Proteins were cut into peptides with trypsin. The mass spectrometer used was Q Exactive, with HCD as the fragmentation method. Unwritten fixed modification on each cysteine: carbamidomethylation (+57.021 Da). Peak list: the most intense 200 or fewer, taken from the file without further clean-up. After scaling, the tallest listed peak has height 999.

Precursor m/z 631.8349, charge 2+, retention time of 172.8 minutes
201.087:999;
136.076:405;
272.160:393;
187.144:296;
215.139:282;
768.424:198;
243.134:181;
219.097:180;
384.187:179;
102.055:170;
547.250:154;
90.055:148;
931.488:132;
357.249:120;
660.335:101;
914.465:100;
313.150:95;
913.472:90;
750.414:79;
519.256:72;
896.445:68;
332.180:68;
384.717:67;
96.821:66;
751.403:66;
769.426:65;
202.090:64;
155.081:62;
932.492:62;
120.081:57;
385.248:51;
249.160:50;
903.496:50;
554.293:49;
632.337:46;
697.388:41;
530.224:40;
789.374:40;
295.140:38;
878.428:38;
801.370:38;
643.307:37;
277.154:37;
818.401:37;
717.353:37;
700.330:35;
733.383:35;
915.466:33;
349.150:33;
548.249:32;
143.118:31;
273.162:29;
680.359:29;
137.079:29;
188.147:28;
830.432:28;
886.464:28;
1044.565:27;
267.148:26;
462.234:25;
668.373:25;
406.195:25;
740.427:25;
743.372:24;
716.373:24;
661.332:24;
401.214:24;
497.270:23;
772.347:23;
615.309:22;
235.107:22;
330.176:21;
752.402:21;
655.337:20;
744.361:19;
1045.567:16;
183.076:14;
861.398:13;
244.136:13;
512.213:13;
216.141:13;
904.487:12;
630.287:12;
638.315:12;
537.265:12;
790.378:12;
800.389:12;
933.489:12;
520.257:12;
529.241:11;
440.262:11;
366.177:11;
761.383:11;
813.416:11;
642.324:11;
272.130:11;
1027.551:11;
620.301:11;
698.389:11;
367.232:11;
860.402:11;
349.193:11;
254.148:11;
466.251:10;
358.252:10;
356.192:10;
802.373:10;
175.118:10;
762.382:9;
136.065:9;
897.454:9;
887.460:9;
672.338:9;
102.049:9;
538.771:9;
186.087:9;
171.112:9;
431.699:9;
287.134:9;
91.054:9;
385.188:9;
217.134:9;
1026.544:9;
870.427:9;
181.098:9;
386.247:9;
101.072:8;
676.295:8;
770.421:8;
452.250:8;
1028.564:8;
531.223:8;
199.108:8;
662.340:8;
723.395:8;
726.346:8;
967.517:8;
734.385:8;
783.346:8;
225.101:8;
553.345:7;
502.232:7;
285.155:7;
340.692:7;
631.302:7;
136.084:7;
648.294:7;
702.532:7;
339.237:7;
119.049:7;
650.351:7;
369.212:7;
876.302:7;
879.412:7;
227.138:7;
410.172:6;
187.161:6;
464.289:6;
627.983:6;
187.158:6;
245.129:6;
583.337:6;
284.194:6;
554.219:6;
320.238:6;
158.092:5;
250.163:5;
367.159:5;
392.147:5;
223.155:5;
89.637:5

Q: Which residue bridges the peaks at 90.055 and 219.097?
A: Measured gap 129.042 versus residue mass 129.043: a match to glutamate (E).

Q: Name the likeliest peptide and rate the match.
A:
1. TLGLPTNAYIEA, 99%

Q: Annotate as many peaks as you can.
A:
* 90.055 = y1
* 102.055 = immonium E
* 136.076 = immonium Y
* 137.079 = immonium Y 13C
* 143.118 = int LG-28
* 158.092 = int NA-28
* 171.112 = int LG
* 181.098 = int PT-18
* 186.087 = int NA
* 187.144 = a2
* 188.147 = a2 13C
* 199.108 = int PT
* 201.087 = y2-18
* 202.090 = y2-18 13C
* 215.139 = b2
* 216.141 = b2 13C
* 219.097 = y2
* 235.107 = int AY
* 243.134 = int IE
* 244.136 = int IE 13C
* 249.160 = int YI-28
* 250.163 = int YI-28 13C
* 254.148 = b3-18
* 272.160 = b3
* 273.162 = b3 13C
* 277.154 = int YI
* 284.194 = int LGL
* 287.134 = int TNA
* 295.140 = int PTN-18
* 313.150 = int PTN
* 332.180 = y3
* 349.150 = int NAY
* 357.249 = a4
* 358.252 = a4 13C
* 367.232 = b4-18
* 369.212 = int GLPT
* 384.187 = int PTNA
* 385.188 = int PTNA 13C
* 385.248 = b4
* 406.195 = int YIE
* 462.234 = int NAYI
* 464.289 = b5-18
* 547.250 = int PTNAY
* 548.249 = int PTNAY 13C
* 583.337 = b6
* 660.335 = int PTNAYI
* 661.332 = int PTNAYI 13C
* 662.340 = int PTNAYI 13C2
* 680.359 = b7-17
* 697.388 = b7
* 698.389 = b7 13C
* 740.427 = a8
* 750.414 = b8-18
* 751.403 = b8-17
* 752.402 = b8-17 13C
* 768.424 = b8
* 769.426 = b8 13C
* 861.398 = y8-17
* 878.428 = y8
* 903.496 = a9
* 913.472 = b9-18
* 914.465 = b9-17
* 915.466 = b9-17 13C
* 931.488 = b9
* 932.492 = b9 13C
* 933.489 = b9 13C2
* 1027.551 = b10-17
* 1044.565 = b10
* 1045.567 = b10 13C

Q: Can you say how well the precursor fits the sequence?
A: Calculation gives m/z 631.8350, hence an error of -0.1 ppm.

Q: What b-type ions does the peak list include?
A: b2, b3, b4, b6, b7, b8, b9 and b10.

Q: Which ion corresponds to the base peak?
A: The ion y2-18 accounts for m/z 201.087: the last 2 residues (EA), charge 1+ after loss of water.

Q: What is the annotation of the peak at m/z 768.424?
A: At m/z 768.424 the ion is b8, which denotes the first 8 residues (TLGLPTNA), charge 1+.